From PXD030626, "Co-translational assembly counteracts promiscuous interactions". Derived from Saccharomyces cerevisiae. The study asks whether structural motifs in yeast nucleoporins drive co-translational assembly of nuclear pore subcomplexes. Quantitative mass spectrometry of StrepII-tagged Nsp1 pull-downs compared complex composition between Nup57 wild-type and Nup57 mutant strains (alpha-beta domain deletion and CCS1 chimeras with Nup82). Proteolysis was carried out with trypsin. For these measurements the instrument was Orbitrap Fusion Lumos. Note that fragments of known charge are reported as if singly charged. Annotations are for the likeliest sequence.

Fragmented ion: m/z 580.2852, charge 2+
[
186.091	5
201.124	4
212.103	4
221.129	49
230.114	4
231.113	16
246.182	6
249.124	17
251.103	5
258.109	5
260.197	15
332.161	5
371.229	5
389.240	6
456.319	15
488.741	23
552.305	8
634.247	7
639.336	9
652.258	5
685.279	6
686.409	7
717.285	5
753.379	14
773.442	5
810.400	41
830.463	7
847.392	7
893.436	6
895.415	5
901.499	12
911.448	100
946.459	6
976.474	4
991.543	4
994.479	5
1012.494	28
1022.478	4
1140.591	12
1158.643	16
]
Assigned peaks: 260.20 y2 +IK | 389.24 y3 +E | 552.31 y4 +Y | 639.34 y5 +S | 753.38 y6 +N | 810.40 y7 +G | 911.45 y8 +T | 1012.49 y9 +T | 249.12 b2 +FT | 371.23 y3-H2O | 893.44 y8-H2O | 994.48 y9-H2O | 231.11 b2-H2O | 332.16 b3-H2O | 221.13 a2 | 251.10 int(SY)
Shortlist:
  FTTGNSYEIK (99%)
Mods: none | Chemical formula: C52H78N12O18 | Precursor error: +0.1 ppm | Share of listed intensity explained: 65% | Cleavages seen: 8 of 9 | Protein: U3 small nucleolar RNA-associated protein 5 (UTP5, Q04177) | Residues: 99-108 | Species: Saccharomyces cerevisiae | Measured neutral mass: 1158.556 Da | Stretches of unproven order: I9-K10